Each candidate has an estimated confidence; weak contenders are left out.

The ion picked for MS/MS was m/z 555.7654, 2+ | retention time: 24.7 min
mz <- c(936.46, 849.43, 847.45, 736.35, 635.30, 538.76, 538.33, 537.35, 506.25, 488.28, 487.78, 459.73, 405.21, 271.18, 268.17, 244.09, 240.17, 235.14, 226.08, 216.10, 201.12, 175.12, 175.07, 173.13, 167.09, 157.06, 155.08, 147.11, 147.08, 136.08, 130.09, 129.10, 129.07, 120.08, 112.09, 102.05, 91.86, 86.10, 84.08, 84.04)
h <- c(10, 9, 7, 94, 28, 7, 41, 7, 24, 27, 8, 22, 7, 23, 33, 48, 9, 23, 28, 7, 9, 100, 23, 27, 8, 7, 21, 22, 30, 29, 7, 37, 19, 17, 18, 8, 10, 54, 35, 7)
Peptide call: SSSLTETTER
Estimated confidence: firm, 99%
PTMs: none
Chemical formula: C43H75N13O21
Monoisotopic mass: 1109.5200 Da
Bonds covered: 7 of 9
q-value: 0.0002
Observed mass: 1109.516 Da
Order taken from the database: T8-E9
Annotation: {"84.04": "imm E-H2O", "86.10": "imm L/I", "102.05": "imm E", "112.09": "imm R-NH3", "147.08": "a2", "157.06": "b2-H2O", "173.13": "internal SL-CO", "175.07": "b2", "175.12": "y1", "201.12": "internal SL", "244.09": "b3-H2O", "405.21": "y3", "459.73": "y8-H2O++", "506.25": "y4", "635.30": "y5", "736.35": "y6", "849.43": "y7", "936.46": "y8"}

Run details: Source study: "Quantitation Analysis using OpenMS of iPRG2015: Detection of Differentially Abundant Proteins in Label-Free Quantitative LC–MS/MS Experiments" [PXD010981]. Sample organism: Saccharomyces cerevisiae. Experimental condition: strain: S288c (ATCC 204508); material: tryptic digest of whole cells with spiked-in protein digests; spike-in mixture: sample 1. The enzyme used for digestion was trypsin. Instrument and fragmentation method: Q Exactive, HCD.